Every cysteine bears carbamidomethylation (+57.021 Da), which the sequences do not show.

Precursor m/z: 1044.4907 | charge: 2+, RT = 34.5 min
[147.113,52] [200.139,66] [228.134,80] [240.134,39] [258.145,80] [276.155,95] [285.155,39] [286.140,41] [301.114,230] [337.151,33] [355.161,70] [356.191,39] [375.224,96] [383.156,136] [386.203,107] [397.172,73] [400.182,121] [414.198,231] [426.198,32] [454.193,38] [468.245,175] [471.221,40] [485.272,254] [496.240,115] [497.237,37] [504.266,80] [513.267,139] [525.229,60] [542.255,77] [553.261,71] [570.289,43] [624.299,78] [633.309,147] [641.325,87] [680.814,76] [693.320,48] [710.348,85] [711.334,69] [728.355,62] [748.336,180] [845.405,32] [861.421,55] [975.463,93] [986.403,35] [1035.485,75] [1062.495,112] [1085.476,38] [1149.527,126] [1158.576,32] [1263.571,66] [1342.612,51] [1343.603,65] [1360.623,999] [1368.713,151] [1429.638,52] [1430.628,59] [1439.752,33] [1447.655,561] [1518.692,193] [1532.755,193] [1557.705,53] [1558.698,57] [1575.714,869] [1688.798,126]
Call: VN(deam)ANIGASPNSSNIDEEVEK - 98%
Modified residues: deamidation on N2; Elemental formula: C85H138N24O37; Calculated mass: 2086.9655 Da; Error: +0.7 ppm; Backbone bonds with an ion: 17 of 19; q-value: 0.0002; Species: Synechocystis sp.; Observed mass: 2086.967 Da; Stretches of unproven order: V1-A3
What each peak is:
[147.113,52](y1) [200.139,66](int NI-CO) [228.134,80](int NI) [240.134,39](none) [258.145,80](a3) [276.155,95](y2) [285.155,39](int NIG) [286.140,41](b3) [301.114,230](int N(deam)AN) [337.151,33](none) [355.161,70](none) [356.191,39](int ANIG) [375.224,96](y3) [383.156,136](b4-NH3) [386.203,107](none) [397.172,73](none) [400.182,121](b4) [414.198,231](int N(deam)ANI) [426.198,32](none) [454.193,38](none) [468.245,175](none) [471.221,40](none) [485.272,254](a5) [496.240,115](b5-NH3) [497.237,37](none) [504.266,80](y4) [513.267,139](b5) [525.229,60](none) [542.255,77](none) [553.261,71](b6-NH3) [570.289,43](b6) [624.299,78](b7-NH3) [633.309,147](y5) [641.325,87](b7) [680.814,76](y12^2) [693.320,48](none) [710.348,85](b8-H2O) [711.334,69](b8-NH3) [728.355,62](b8) [748.336,180](y6) [845.405,32](none) [861.421,55](y7) [975.463,93](y8) [986.403,35](none) [1035.485,75](precursor-H2O^2) [1062.495,112](y9) [1085.476,38](none) [1149.527,126](y10) [1158.576,32](none) [1263.571,66](y11) [1342.612,51](y12-H2O) [1343.603,65](y12-NH3) [1360.623,999](y12) [1368.713,151](none) [1429.638,52](y13-H2O) [1430.628,59](y13-NH3) [1439.752,33](none) [1447.655,561](y13) [1518.692,193](y14) [1532.755,193](none) [1557.705,53](y15-H2O) [1558.698,57](y15-NH3) [1575.714,869](y15) [1688.798,126](y16)

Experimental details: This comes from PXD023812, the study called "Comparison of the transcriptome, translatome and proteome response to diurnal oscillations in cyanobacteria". The analysed material came from Synechocystis sp. PCC 6803 substr. GT-I. Sample conditions: strain: PCC 6803 substrain GT-I; material: cells; medium: BG-11; setting: turbidostat photobioreactor, artificial day-night light regime, 7% CO2. Digest: trypsin. Run on Q Exactive HF, fragmented with HCD.